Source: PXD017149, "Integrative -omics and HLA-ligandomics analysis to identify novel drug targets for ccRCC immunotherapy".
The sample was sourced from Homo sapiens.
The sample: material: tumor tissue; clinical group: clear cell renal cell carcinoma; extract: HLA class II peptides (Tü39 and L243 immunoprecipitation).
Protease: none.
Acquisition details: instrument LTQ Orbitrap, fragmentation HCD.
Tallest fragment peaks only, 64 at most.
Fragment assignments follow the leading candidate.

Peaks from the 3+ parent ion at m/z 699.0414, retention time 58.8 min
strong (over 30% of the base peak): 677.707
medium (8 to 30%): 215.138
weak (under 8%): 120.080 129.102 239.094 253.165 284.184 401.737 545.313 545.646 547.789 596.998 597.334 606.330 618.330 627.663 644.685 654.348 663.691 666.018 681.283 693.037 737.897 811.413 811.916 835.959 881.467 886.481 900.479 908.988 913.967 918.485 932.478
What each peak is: 215.14 = y2+ +PV, 401.74 = b6++, 547.79 = b8++ +YE, 253.17 = b2-NH3+, 737.90 = b12-NH3++, 811.41 = b13-NH3++, 932.48 = b15-NH3++, 677.71 = parent-CH4SO+++, 693.04 = parent-H2O+++, 811.92 = b13-NH3++ isotope
Candidate sequences: {"LRYNVRYELARGM[Oxidation]LEPV": "60%", "something unlisted": "40%"}
Measured neutral mass: 2094.102 Da